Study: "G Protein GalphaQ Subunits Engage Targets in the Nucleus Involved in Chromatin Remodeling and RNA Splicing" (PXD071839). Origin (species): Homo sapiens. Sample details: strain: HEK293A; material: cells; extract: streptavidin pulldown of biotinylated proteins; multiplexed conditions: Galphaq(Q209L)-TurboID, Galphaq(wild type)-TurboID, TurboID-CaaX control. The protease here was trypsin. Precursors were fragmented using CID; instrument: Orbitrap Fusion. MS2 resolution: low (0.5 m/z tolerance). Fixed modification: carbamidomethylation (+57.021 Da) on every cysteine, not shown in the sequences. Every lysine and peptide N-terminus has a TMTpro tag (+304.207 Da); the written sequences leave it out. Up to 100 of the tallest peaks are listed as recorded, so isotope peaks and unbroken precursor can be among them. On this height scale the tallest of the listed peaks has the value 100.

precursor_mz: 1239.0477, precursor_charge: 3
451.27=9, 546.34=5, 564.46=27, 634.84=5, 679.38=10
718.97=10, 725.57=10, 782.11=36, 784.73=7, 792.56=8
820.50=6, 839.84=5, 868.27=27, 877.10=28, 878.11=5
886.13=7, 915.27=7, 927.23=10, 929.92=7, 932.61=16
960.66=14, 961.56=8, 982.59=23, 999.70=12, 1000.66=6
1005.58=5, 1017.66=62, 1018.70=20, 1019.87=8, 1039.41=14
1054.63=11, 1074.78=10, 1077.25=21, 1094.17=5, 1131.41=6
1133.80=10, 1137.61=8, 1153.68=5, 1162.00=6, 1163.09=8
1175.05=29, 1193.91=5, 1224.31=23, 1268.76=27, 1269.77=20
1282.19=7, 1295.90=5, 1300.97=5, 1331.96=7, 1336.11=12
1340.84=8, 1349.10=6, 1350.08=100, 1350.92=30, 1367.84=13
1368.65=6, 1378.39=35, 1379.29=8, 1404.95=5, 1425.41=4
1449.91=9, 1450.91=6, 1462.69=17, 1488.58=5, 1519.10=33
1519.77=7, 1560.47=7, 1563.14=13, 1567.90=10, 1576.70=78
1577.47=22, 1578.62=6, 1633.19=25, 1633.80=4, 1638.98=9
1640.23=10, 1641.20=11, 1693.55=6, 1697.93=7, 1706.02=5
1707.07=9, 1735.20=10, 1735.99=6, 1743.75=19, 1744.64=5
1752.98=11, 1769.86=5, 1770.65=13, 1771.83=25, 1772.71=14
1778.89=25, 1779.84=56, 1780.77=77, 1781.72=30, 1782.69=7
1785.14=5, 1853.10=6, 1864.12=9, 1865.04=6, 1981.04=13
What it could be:
* MKGEVDVSLANVEGDLKGPALDIK 99%
Monoisotopic mass: 3714.1384 Da
Precursor error: -4.6 ppm
Share of listed intensity explained: 60%
Organism: Homo sapiens
Neutral mass: 3714.121 Da
Order not fixed by the main ion series: K2-E4, G14-D15, P19-A20
Annotation: 451.27: y1; 546.34: y2-H2O; 564.46: y2; 634.84: b6(2+); 679.38: y3; 725.57: y8(2+); 782.11: y9(2+); 784.73: b9(2+); 792.56: y4; 868.27: y11(2+) or b11-H2O(2+); 877.10: b11(2+); 932.61: y12(2+); 960.66: y6; 961.56: y6 M+1; 999.70: y7-H2O; 1017.66: y7; 1018.70: y7 M+1; 1039.41: y14(2+); 1054.63: b4; 1074.78: y15(2+); 1077.25: b15(2+); 1094.17: y23(3+); 1131.41: y16(2+); 1133.80: b16(2+); 1153.68: b5; 1175.05: y17(2+); 1224.31: y18(2+); 1268.76: b6; 1269.77: b6 M+1; 1340.84: b17-H2O(2+); 1350.08: b17(2+); 1367.84: b7; 1368.65: b7 M+1; 1378.39: b18(2+); 1449.91: y8; 1450.91: y8 M+1; 1462.69: b20(2+); 1519.10: b21(2+); 1563.14: y9; 1567.90: b9; 1576.70: b22(2+); 1633.19: b23(2+); 1638.98: b10; 1735.20: y11; 1752.98: b11; 1864.12: y12; 1865.04: y12 M+1; 1981.04: b13